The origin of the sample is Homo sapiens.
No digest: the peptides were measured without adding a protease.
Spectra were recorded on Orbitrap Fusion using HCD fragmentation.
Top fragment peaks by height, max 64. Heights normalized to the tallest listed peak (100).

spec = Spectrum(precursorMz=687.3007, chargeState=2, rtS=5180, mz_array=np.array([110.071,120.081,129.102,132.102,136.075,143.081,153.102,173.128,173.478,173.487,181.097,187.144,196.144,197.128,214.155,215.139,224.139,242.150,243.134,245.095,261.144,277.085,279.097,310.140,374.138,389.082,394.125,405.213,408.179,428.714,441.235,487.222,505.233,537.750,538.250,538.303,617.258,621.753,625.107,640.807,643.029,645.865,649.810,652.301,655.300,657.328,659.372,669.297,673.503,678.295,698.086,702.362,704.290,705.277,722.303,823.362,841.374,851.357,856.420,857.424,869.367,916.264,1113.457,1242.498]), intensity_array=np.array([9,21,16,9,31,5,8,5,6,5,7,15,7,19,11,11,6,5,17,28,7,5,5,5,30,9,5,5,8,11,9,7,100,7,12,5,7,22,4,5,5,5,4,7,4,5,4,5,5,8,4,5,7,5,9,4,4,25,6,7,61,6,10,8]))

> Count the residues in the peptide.
The peptide has 11 residues.

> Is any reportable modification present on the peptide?
Yes (oxidation on M9).

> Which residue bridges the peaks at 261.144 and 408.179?
Difference 147.035, in line with methionine (M) with oxidation (residue mass 147.035).

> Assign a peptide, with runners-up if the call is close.
QLYDDSFPM[Oxidation]EI
Match probability: 99%

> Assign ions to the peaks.
m/z 120.081: imm F
m/z 132.102: y1+
m/z 136.075: imm Y
m/z 214.155: a2+
m/z 224.139: b2-H2O+
m/z 242.150: b2+
m/z 243.134: y2-H2O+
m/z 245.095: int. PM[Oxidation]
m/z 261.144: y2+
m/z 277.085: int. M[Oxidation]E
m/z 279.097: int. YD
m/z 374.138: int. PM[Oxidation]E
m/z 394.125: int. YDD
m/z 405.213: b3+
m/z 408.179: y3+
m/z 441.235: y4-CH4SO+
m/z 487.222: y4-H2O+
m/z 505.233: y4+
m/z 617.258: b5-H2O+
m/z 652.301: y5+
m/z 655.300: precursor-CH4SO++
m/z 678.295: precursor-H2O++
m/z 704.290: b6-H2O+
m/z 705.277: b6-NH3+
m/z 722.303: b6+
m/z 841.374: a7+
m/z 851.357: b7-H2O+
m/z 869.367: b7+
m/z 1113.457: b9+
m/z 1242.498: b10+

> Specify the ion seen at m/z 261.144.
The signal at m/z 261.144 is annotated y2+: the last 2 residues (EI), charge 1+.

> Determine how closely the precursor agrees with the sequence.
m/z (calc) = 687.3001; error = +0.8 ppm.

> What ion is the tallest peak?
The peak at m/z 505.233 is the ion y4+, which here means the last 4 residues (PMEI), charge 1+.

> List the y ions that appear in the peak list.
y1, y2, y3, y4 and y5.